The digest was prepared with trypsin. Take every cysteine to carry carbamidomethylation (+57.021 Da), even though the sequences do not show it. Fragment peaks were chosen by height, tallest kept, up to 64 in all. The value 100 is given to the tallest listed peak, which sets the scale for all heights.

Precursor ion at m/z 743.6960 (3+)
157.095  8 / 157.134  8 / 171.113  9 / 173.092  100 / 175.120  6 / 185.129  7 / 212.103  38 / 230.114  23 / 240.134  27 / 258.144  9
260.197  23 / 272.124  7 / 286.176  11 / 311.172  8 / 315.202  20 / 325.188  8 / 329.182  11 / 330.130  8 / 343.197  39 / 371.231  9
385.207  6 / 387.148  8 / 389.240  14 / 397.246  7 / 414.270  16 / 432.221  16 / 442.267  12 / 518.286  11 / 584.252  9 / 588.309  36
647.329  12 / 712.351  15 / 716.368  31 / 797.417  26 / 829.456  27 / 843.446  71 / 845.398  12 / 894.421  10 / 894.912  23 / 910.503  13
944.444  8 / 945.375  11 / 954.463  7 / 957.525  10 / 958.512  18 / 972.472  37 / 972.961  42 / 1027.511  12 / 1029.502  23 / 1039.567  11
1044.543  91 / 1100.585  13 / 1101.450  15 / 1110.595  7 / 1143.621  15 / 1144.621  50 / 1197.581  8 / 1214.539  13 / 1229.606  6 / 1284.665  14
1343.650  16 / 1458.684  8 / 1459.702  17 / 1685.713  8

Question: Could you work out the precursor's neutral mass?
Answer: Result 2228.066 Da; calc: (m/z − 1.00728) × 3.

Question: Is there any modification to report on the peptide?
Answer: Nope.

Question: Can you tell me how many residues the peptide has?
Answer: Length: 20 residues.

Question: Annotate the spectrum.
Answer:
  260.20 y2
  389.24 y3
  518.29 y4
  647.33 y5
  843.45 y7
  972.47 y8
  1100.59 y9
  1229.61 y10
  1343.65 y11
  1458.68 y12
  894.42 y15++
  173.09 b2
  286.18 b3
  343.20 b4
  442.27 b5
  371.23 y3-H2O
  954.46 y8-H2O
  325.19 b4-H2O
  315.20 a4
  414.27 a5
  272.12 int. GVD
  330.13 int. VDD
  385.21 int. LGVD
  712.35 int. PVEEEK

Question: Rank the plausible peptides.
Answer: TALGVDDVDNEKEPVEEEKI
Match probability: 99%
Probable second peptide in the scan: ASALVSQLQGVQER (2+, m/z 743.40): y1 175.12, b3 230.11, y3 432.22, y5 588.31, y6 716.37, y7 829.46, y9 1044.54